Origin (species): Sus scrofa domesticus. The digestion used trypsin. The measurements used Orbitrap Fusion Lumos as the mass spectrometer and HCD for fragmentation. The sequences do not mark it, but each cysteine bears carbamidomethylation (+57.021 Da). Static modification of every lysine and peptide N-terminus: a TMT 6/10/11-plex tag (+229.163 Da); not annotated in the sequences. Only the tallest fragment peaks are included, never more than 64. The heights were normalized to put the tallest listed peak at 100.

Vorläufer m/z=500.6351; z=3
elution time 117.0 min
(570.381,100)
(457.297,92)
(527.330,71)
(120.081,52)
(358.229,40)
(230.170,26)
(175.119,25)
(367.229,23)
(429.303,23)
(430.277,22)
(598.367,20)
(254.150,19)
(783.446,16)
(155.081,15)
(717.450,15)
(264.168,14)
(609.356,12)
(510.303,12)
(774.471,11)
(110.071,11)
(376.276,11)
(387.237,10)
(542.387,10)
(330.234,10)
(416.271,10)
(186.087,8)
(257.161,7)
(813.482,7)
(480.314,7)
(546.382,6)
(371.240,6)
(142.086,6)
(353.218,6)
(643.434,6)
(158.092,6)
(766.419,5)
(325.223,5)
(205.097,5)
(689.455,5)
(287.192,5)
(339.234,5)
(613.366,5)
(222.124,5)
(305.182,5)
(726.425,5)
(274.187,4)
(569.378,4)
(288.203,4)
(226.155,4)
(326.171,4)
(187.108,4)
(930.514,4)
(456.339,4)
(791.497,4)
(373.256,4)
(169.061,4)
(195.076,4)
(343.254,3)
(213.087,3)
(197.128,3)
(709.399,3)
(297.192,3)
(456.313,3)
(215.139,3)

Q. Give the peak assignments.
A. 175.119 = y1; 274.187 = y2; 373.256 = y3; 430.277 = y4; 527.330 = y5; 264.168 = y5^2; 598.367 = y6; 726.425 = y7; 783.446 = y8; 930.514 = y9; 287.192 = b1; 358.229 = b2; 457.297 = b3; 570.381 = b4; 717.450 = b5; 774.471 = b6; 158.092 = y1-NH3; 257.161 = y2-NH3; 510.303 = y5-NH3; 709.399 = y7-NH3; 766.419 = y8-NH3; 330.234 = a2; 429.303 = a3; 542.387 = a4; 689.455 = a5; 155.081 = int. PG; 186.087 = int. GQ; 205.097 = int. FG; 254.150 = int. PGV; 353.218 = int. PGVV; 120.081 = F immonium; 230.170 = intact tag

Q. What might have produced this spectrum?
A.
1. GAVLFGQAPGVVR [0.99]

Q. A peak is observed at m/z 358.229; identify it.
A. You are looking at b2 at m/z 358.229, which corresponds to the first 2 residues (GA), charge 1+.